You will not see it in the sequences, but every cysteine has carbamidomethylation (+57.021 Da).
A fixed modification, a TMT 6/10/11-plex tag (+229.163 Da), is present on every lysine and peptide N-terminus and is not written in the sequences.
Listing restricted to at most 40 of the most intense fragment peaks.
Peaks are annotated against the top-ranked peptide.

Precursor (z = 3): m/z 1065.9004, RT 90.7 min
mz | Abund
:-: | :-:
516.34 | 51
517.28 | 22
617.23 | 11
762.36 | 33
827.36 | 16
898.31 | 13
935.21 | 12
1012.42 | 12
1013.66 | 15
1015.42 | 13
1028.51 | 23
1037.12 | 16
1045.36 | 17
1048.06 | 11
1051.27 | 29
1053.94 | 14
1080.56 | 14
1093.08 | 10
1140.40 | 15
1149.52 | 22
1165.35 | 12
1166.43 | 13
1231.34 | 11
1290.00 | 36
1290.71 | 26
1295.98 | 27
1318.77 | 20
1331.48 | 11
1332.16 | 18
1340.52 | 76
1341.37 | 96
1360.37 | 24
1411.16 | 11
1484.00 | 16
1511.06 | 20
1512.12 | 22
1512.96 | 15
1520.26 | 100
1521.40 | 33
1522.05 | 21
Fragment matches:
* 1165.35 = y8
* 762.36 = y9²⁺
* 1028.51 = y14²⁺
* 1093.08 = y15²⁺
* 1149.52 = y16²⁺
* 1290.00 = y19²⁺
* 1340.52 = y20²⁺
* 516.34 = b3
* 617.23 = b4
* 827.36 = b6
* 898.31 = b7
* 1140.40 = b9
* 1080.56 = b16²⁺
* 1231.34 = b19²⁺
* 1295.98 = b20²⁺
* 1360.37 = b21²⁺
* 1411.16 = b22²⁺
* 517.28 = b3 isotope
Sequence: GNDTPLALESTN(deam)TEKETSLEETK
Confidence: uncertain
Other contenders: nothing close

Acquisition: The sample was taken from Homo sapiens. Experimental condition: run type: fraction series; material: hiPSC-derived pancreatic endocrine cells and adult pancreatic islets (mixed in TMT pool); extract: basic pH reversed-phase peptide fraction. Protein digestion was performed with trypsin. Acquisition details: instrument Orbitrap Fusion, fragmentation CID. The fragment scans are low resolution (about ±0.5 m/z).